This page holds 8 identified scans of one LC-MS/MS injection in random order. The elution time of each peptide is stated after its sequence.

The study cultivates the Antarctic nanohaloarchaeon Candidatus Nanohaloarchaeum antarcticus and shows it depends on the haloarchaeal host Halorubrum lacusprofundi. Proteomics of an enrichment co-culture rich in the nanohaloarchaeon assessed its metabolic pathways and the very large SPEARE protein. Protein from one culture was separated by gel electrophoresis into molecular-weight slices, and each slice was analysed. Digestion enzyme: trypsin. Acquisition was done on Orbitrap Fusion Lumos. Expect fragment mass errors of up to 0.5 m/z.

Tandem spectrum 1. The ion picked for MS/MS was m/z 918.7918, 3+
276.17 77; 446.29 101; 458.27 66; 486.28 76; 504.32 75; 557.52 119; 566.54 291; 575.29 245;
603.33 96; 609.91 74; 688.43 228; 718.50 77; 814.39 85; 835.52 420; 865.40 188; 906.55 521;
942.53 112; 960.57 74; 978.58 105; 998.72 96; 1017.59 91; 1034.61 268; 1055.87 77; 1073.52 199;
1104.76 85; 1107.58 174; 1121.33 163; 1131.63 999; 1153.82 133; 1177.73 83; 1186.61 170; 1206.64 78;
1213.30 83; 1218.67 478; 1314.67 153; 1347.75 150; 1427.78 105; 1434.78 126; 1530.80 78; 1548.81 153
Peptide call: FAGIDVFDIEVNSESPQAFIETVAR
Estimated confidence: confident
Close rivals: -
Peak identities:
- 276.17: b3
- 446.29: y4
- 486.28: b5-H2O
- 504.32: b5
- 566.54: y10++
- 575.29: y5
- 603.33: b6
- 609.91: y11++
- 688.43: y6
- 835.52: y7
- 865.40: b8
- 906.55: y8
- 978.58: b9
- 1017.59: y9-NH3
- 1034.61: y9
- 1107.58: b10
- 1131.63: y10
- 1206.64: b11
- 1218.67: y11
- 1347.75: y12
- 1434.78: y13
- 1530.80: y14-H2O
- 1548.81: y14
Eluted at 44.9 min

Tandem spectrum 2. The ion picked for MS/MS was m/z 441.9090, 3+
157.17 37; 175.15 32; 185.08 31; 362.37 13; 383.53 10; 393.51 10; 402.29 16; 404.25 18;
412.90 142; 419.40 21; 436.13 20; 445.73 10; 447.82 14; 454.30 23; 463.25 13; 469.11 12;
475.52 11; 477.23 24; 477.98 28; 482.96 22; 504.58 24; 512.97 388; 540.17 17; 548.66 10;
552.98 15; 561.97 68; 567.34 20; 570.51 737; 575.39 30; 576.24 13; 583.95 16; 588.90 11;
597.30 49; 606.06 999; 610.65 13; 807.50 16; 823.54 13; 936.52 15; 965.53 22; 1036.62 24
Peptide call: IADAETRLHAAR
Estimated confidence: confident
Close rivals: -
Peak identities:
- 175.15: y1
- 185.08: b2
- 412.90: y7++
- 454.30: y4
- 477.23: y8++
- 512.97: y9++
- 570.51: y10++
- 575.39: b11++
- 606.06: y11++
Eluted at 22.0 min

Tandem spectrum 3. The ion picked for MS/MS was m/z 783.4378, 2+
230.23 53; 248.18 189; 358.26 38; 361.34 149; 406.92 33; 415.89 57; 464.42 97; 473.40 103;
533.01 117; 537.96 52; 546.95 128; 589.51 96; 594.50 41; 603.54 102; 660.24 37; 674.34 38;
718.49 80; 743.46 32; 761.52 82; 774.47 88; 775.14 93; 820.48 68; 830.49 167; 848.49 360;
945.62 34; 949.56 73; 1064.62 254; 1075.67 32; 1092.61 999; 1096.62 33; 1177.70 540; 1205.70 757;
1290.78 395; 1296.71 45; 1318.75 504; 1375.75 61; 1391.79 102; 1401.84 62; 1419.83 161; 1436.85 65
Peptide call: LREAFGSSPFILTK
Estimated confidence: confident
Close rivals: -
Peak identities:
- 230.23: y2-H2O
- 248.18: y2
- 361.34: y3
- 464.42: b9-H2O++
- 473.40: b9++
- 546.95: b10++
- 589.51: a5
- 603.54: b11++ or y5-H2O
- 674.34: b6
- 718.49: y6
- 743.46: b7-H2O
- 761.52: b7
- 774.47: p-H2O++
- 820.48: a8
- 830.49: b8-H2O
- 848.49: b8
- 945.62: b9
- 949.56: y9
- 1064.62: a10
- 1075.67: b10-NH3
- 1092.61: b10
- 1096.62: y10
- 1177.70: a11
- 1205.70: b11
- 1290.78: a12
- 1296.71: y12
- 1318.75: b12
- 1391.79: a13
- 1401.84: b13-H2O
- 1419.83: b13
Eluted at 33.5 min

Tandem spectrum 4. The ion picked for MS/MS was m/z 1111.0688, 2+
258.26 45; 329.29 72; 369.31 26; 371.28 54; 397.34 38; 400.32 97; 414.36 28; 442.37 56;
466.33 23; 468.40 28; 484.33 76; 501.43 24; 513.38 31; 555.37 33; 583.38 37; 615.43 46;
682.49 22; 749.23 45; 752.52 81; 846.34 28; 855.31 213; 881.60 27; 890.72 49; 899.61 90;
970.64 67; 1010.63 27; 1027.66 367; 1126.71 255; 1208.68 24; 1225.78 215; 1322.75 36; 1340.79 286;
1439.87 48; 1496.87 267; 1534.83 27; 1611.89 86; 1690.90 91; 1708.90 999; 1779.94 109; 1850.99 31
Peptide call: IAADAAPDGVDVVGAFHNLAAAR
Estimated confidence: confident
Close rivals: -
Peak identities:
- 414.36: a5
- 442.37: b5
- 484.33: y5-NH3
- 501.43: y5
- 513.38: b6
- 615.43: y6
- 749.23: y15++
- 752.52: y7
- 855.31: y17++
- 890.72: y18++
- 899.61: y8
- 970.64: y9
- 1010.63: y10-NH3
- 1027.66: y10
- 1126.71: y11
- 1208.68: y12-NH3
- 1225.78: y12
- 1340.79: y13
- 1439.87: y14
- 1496.87: y15
- 1611.89: y16
- 1690.90: y17-H2O
- 1708.90: y17
- 1779.94: y18
- 1850.99: y19
Eluted at 36.3 min

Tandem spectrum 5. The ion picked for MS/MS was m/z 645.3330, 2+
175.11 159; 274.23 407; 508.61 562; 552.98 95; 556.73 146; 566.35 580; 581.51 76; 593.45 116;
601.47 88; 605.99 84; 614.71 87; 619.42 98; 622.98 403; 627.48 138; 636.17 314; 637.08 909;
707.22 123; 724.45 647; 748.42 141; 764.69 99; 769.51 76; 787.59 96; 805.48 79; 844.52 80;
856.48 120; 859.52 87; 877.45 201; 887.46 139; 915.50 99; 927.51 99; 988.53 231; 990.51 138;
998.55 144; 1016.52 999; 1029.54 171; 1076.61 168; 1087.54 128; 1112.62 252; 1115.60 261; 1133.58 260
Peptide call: RGPGAGIDYEVR
Estimated confidence: confident
Close rivals: -
Peak identities:
- 175.11: y1
- 274.23: y2
- 566.35: y4
- 581.51: a7
- 636.17: p-H2O++
- 724.45: b8
- 859.52: a9
- 887.46: b9
- 988.53: a10
- 998.55: b10-H2O
- 1016.52: b10
- 1076.61: y10
- 1115.60: b11
- 1133.58: y11
Eluted at 25.5 min

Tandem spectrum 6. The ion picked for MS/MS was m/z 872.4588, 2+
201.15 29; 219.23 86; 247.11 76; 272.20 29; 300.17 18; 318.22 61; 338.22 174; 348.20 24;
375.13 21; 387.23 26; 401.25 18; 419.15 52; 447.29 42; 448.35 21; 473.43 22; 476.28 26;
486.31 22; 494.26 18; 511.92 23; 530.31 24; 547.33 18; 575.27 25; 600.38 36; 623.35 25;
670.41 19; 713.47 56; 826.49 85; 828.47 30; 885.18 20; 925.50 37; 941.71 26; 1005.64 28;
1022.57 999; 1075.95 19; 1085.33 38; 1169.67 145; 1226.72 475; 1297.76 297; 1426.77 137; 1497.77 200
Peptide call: VFAEAGFPVLLFDYR
Estimated confidence: confident
Close rivals: -
Peak identities:
- 219.23: a2
- 247.11: b2
- 300.17: b3-H2O
- 318.22: b3
- 338.22: y2
- 419.15: a4
- 447.29: b4
- 511.92: y8++
- 547.33: a6
- 575.27: b6
- 600.38: y4
- 713.47: y5
- 826.49: y6
- 925.50: y7
- 1005.64: y8-NH3
- 1022.57: y8
- 1169.67: y9
- 1226.72: y10
- 1297.76: y11
- 1426.77: y12
- 1497.77: y13
Eluted at 43.9 min

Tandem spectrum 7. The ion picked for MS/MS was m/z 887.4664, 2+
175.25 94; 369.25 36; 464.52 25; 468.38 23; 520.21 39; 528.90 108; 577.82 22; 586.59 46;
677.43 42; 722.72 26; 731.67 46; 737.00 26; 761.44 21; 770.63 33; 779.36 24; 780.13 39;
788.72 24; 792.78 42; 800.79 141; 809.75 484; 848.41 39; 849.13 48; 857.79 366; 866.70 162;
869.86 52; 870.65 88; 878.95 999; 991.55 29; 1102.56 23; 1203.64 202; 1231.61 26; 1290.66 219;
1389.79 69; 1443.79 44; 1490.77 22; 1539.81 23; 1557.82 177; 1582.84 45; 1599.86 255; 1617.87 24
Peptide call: GVPGYEDEVREIVRR
Estimated confidence: confident
Close rivals: -
Peak identities:
- 175.25: y1
- 464.52: y7++
- 528.90: y8++
- 586.59: y9++
- 800.79: b14++ or y13-H2O++
- 809.75: y13++
- 878.95: p-H2O++
- 1102.56: b10
- 1203.64: a11
- 1231.61: b11
- 1443.79: b13
- 1582.84: b14-NH3
- 1599.86: b14
- 1617.87: y13
Eluted at 30.1 min

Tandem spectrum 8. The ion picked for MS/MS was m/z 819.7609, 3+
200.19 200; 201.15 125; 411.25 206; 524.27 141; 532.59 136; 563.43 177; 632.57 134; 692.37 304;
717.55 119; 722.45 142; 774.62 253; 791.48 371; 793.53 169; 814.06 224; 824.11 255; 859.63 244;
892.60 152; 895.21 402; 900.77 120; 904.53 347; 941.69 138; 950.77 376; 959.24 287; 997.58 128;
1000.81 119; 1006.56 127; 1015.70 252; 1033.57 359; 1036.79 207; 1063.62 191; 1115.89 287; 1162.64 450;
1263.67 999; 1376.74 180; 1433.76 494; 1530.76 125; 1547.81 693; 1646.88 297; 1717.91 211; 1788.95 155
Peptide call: QVAELQAAVNGLTEELVEMKER
Estimated confidence: confident
Close rivals: -
Peak identities:
- 200.19: a2
- 411.25: b4-NH3
- 524.27: b5-NH3
- 532.59: b11-H2O++
- 563.43: y4
- 632.57: y10++
- 692.37: y5
- 717.55: y12++
- 722.45: b7-H2O
- 774.62: y13++
- 791.48: y6
- 793.53: b8-H2O
- 814.06: p-H2O+++
- 824.11: y14++
- 859.63: y15++
- 892.60: b9-H2O
- 895.21: y16++
- 904.53: y7
- 959.24: y17++
- 1006.56: b10-H2O or y18-H2O++
- 1015.70: y18++
- 1033.57: y8
- 1063.62: b11-H2O
- 1115.89: y20++
- 1162.64: y9
- 1263.67: y10
- 1376.74: y11
- 1433.76: y12
- 1530.76: y13-NH3
- 1547.81: y13
- 1646.88: y14
- 1717.91: y15
- 1788.95: y16
Eluted at 41.6 min